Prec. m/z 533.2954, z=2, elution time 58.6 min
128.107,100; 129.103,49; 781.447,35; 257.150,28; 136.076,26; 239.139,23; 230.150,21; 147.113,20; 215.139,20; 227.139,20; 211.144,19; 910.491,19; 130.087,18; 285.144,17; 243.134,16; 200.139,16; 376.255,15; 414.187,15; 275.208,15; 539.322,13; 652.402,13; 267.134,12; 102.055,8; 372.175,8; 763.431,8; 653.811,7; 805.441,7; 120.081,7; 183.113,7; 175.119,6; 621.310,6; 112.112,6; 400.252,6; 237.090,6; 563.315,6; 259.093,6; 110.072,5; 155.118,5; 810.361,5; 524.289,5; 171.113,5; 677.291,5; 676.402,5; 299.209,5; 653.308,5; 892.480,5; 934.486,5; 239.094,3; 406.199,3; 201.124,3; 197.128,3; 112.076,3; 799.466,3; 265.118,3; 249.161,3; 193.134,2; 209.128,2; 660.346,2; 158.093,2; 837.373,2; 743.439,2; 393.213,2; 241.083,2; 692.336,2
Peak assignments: 128.107 -> a1; 129.103 -> y1-18; 781.447 -> y6; 257.150 -> a2; 136.076 -> immonium Y; 230.150 -> int. TK; 147.113 -> y1; 215.139 -> int. EL-28; 910.491 -> y7; 130.087 -> y1-17; 285.144 -> b2; 243.134 -> int. EL; 376.255 -> y3; 414.187 -> b3; 275.208 -> y2; 539.322 -> y4; 652.402 -> y5; 267.134 -> b2-18; 102.055 -> immonium E; 372.175 -> int. EEL; 763.431 -> y6-18; 259.093 -> int. EE; 524.289 -> p-18(2+); 892.480 -> y7-18; 406.199 -> int. ELY; 265.118 -> int. YT; 393.213 -> int. YTK; 241.083 -> int. EE-18
Suggested sequence: [+42.0106]-LEELYTKK - 85%
Explained intensity: 70%
Cleavages seen: 7 of 7
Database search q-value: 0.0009
Protein match: 26S proteasome non-ATPase regulatory subunit 13 (PSMD13, Q9UNM6)
Position in protein: 25-32
Organism: Homo sapiens
Stretches of unproven order: none

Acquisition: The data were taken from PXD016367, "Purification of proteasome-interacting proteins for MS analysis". Derived from Homo sapiens. Sample details: strain: HCT116; material: cells; genotype: PSMD6-EGFP-3xFLAG knock-in (homozygous); treatment: formaldehyde cross-linking 0.2%; extract: anti-FLAG pull-down, FLAG peptide elution. The protein sample was treated with trypsin for digestion. The instrument in this experiment was Q Exactive; ions were fragmented by HCD.